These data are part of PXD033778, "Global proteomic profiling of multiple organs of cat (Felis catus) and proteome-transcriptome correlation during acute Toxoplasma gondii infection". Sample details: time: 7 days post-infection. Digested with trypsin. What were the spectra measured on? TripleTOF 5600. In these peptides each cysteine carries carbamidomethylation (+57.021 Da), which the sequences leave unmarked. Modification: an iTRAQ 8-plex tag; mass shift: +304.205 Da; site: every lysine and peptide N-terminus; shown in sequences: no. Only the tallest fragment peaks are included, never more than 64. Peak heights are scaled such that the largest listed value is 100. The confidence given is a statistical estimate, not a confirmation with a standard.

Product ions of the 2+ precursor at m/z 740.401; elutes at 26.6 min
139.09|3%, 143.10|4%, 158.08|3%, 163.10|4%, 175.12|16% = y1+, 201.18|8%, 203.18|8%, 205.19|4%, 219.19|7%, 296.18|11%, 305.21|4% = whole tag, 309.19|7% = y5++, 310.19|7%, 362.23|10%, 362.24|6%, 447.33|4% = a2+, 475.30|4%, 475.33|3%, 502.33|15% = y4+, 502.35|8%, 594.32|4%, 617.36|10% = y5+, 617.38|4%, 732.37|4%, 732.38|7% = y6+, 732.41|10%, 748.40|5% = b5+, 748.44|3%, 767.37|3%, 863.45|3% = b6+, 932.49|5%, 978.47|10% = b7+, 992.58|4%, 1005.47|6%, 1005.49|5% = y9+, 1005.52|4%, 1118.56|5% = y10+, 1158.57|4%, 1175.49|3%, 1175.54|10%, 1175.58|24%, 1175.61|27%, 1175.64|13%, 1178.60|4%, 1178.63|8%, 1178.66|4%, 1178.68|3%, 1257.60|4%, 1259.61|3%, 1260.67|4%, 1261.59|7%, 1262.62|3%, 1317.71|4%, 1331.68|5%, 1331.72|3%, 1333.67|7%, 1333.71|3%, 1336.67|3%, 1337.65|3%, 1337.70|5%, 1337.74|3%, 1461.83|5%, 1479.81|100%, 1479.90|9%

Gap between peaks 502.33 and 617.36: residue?
The match is aspartate (D): gap 115.03, residue mass 115.03.

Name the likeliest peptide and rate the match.
GLGTDDDTLIR
Estimated probability: 99%

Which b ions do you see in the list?
b5, b6 and b7.

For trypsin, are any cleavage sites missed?
Zero missed sites.

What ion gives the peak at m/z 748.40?
The peak at m/z 748.40 is b5+: the first 5 residues (GLGTD), charge 1+.

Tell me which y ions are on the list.
y1, y4, y5, y6, y9 and y10.